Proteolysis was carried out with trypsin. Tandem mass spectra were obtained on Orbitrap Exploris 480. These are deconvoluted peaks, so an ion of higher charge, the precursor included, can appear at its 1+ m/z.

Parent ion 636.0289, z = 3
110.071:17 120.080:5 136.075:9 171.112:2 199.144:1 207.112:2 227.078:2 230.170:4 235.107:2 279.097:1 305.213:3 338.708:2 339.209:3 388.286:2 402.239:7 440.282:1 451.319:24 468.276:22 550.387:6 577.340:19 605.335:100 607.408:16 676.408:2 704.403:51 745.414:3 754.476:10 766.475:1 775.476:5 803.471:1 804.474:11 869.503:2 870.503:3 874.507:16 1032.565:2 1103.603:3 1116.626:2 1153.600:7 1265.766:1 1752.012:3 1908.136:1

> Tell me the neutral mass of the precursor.
1905.065 Da [(m/z − 1.00728) × 3].

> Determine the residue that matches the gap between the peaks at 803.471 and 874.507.
The step is 71.036; alanine (A) has residue mass 71.037 and matches it.

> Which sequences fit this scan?
(+304.21)-YHVVAYDFGVK(+304.21) (0.99)

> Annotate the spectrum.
[(110.071, "imm H"), (120.080, "imm F"), (136.075, "imm Y"), (171.112, "internal VA"), (199.144, "internal VV"), (207.112, "internal AY-CO"), (235.107, "internal AY"), (279.097, "internal YD"), (305.213, "whole tag"), (402.239, "b4^2"), (440.282, "a1"), (451.319, "y1"), (468.276, "b1"), (550.387, "y2"), (577.340, "a2"), (605.335, "b2"), (607.408, "y3"), (676.408, "a3"), (704.403, "b3"), (754.476, "y4"), (775.476, "a4"), (803.471, "b4"), (869.503, "y5"), (874.507, "b5"), (1032.565, "y6"), (1103.603, "y7")]

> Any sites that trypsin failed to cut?
Missed sites: 0.

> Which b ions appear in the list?
b1, b2, b3, b4 and b5.

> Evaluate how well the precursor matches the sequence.
Calculation gives m/z 636.0288, hence an error of +0.2 ppm.